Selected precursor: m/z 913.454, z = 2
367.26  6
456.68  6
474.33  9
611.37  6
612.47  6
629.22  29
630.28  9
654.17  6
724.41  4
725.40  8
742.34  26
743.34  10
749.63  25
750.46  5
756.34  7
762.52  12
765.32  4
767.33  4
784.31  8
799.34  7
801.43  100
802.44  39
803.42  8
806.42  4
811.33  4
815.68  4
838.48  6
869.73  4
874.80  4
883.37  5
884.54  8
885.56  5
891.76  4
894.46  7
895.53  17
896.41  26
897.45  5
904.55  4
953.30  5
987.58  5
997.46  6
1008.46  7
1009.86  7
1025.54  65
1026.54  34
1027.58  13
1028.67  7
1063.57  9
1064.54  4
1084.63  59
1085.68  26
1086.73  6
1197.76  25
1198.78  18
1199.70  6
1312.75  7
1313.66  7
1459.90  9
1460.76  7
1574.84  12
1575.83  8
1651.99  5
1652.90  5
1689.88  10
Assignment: HNDFDIGLIPTEGIER, firm
PTMs: none
Calculated mass: 1824.9006 Da
Intensity explained: 73%
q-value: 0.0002
Taxon: Myxococcus xanthus
Fragment matches: 474.33: y4 | 801.43: y7 | 1027.58: y9 | 1084.63: y10 | 1197.76: y11 | 1312.75: y12 | 1459.90: y13 | 1574.84: y14 | 367.26: b3 | 629.22: b5 | 742.34: b6 | 799.34: b7 | 1025.54: b9 | 611.37: b5-H2O | 724.41: b6-H2O | 725.40: b6-NH3 | 894.46: b8-H2O | 895.53: b8-NH3 | 1008.46: b9-NH3 | 884.54: a8 | 997.46: a9 | 904.55: prec-H2O^2 | 630.28: b5 iso1 | 743.34: b6 iso1 | 802.44: y7 iso1 | 1026.54: b9 iso1 | 1028.67: y9 iso1 | 1085.68: y10 iso1 | 1198.78: y11 iso1 | 1313.66: y12 iso1 | 1460.76: y13 iso1 | 1575.83: y14 iso1

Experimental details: Taxon: Myxococcus xanthus DK 1622. Proteomics of Myxococcus xanthus colony boundaries formed between wild-type DK1622 and the incompatible immunity mutant ΔMXAN_0049 on agar plates. Cells from the boundary zone are compared with cells from non-boundary interaction zones (DK1622 against DK1622 and ΔMXAN_0049 against ΔMXAN_0049), with three biological replicates each. Sample conditions: strain: DK1622; material: colony cells from interaction zone; medium: CTT agar (1.5%); pairing: wild type with wild type (non-boundary); genotype: wild type. The proteins were cleaved with trypsin. Measured on LTQ Orbitrap Velos (CID). The fragment scans are low resolution (about ±0.5 m/z).